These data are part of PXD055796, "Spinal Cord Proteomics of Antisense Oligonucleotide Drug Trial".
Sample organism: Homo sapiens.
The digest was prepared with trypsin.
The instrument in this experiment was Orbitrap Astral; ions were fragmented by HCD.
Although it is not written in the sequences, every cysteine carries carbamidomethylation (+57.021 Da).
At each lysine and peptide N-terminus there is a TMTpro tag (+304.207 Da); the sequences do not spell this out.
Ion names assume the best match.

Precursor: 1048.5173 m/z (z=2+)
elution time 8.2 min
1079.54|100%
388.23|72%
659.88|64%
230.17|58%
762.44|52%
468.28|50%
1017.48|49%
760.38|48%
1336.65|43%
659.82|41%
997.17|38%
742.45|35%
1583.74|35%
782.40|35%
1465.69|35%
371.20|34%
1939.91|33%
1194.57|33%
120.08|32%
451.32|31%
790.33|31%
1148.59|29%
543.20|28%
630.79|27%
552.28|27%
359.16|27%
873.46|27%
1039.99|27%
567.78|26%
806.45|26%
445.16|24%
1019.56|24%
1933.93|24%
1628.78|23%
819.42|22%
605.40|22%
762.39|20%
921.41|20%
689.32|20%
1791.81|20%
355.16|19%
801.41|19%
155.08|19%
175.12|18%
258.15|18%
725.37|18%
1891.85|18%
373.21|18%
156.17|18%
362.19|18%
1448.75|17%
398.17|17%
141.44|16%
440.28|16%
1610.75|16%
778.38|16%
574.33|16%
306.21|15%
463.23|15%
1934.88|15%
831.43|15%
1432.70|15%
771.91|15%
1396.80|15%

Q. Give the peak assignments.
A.
* 175.12 = y1
* 388.23 = y3
* 778.38 = y6
* 1079.54 = y9
* 1194.57 = y10
* 1336.65 = y12
* 1465.69 = y13
* 1628.78 = y14
* 468.28 = b1
* 760.38 = b3
* 831.43 = b4
* 1017.48 = b6
* 371.20 = y3-NH3
* 659.82 = y12-H2O(2+)
* 1610.75 = y14-H2O
* 440.28 = a1
* 1039.99 = parent-NH3(2+)
* 359.16 = internal AADT
* 120.08 = F immonium

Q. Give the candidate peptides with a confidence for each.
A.
1. YYEAADTVTQFDNVR | 99%

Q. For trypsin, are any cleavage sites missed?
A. No, none.

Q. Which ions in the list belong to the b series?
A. b1, b3, b4 and b6.

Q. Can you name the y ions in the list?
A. y1, y3, y6, y9, y10, y12, y13 and y14.